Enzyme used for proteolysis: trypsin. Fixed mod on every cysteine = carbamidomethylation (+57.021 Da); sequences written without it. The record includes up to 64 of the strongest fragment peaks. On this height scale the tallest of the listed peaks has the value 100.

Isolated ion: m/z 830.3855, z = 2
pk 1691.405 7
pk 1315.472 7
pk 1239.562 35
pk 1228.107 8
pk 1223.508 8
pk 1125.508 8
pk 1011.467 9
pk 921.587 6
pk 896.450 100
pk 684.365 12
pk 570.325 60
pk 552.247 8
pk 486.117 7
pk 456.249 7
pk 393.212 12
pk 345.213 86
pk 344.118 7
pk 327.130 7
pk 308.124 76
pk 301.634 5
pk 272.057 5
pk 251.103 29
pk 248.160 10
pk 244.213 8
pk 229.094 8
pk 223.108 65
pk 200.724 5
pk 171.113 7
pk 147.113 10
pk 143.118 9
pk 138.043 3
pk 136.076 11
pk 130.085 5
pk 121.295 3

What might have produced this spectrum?
SYGLNNDPDNPQPTK 0.99

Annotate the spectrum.
y1 147.11, y2 248.16, y3 345.21, y5 570.33, y6 684.37, y8 896.45, y9 1011.47, y10 1125.51, y11 1239.56, b2 251.10, b3 308.12, y1-17 130.09, y4-17 456.25, a2 223.11, int(GL-28) 143.12, int(GL) 171.11, int(NN) 229.09, int(NDP) 327.13, int(NND) 344.12, immonium Y 136.08

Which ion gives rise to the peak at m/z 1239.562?
For m/z 1239.562, the assignment is y11: the last 11 residues (NNDPDNPQPTK), charge 1+.

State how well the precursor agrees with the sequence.
The error is +1.7 ppm, given a calculated m/z of 830.3841.

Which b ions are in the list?
b2 and b3.